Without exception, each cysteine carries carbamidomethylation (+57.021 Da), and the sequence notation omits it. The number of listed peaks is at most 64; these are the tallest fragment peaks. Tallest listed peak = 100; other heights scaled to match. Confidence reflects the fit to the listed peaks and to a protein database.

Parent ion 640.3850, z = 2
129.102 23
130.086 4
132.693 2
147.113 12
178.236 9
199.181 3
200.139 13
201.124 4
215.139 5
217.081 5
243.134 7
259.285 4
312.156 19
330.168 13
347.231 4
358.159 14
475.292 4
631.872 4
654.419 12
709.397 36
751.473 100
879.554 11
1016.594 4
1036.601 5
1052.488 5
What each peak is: 129.102 [y1-H2O], 130.086 [y1-NH3], 147.113 [y1], 200.139 [int AK], 201.124 [int SL], 215.139 [int IT], 217.081 [b2], 312.156 [b3-H2O], 330.168 [b3], 347.231 [y3], 631.872 [p-NH3^2], 654.419 [y6], 751.473 [y7], 879.554 [y8], 1016.594 [b10-H2O]
First choice: ESLAKPPPITVK [99%]
Elemental formula: C59H102N14O17
Precursor error: +0.6 ppm
Explained intensity: 72%
Backbone bonds with an ion: 7 of 11
Protein match: Cyclin-T-like (LOC113504303, A0A7E5WQB7)
Location: 624-635
Precursor neutral mass: 1278.755 Da
Residues the ladder does not order: E1-S2, P7-I9, T10-V11

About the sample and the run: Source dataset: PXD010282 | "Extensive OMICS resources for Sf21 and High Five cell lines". Organisms in this study: Spodoptera frugiperda and Trichoplusia ni. Recorded for this sample: strain: High Five; material: cells; extract: tryptic peptides, high pH reversed-phase prefractionated; method: MaxQuant Andromeda peak list, HCD FTMS. Proteolytic enzyme: trypsin. Charge deconvolution was applied to those fragments whose charge was readable.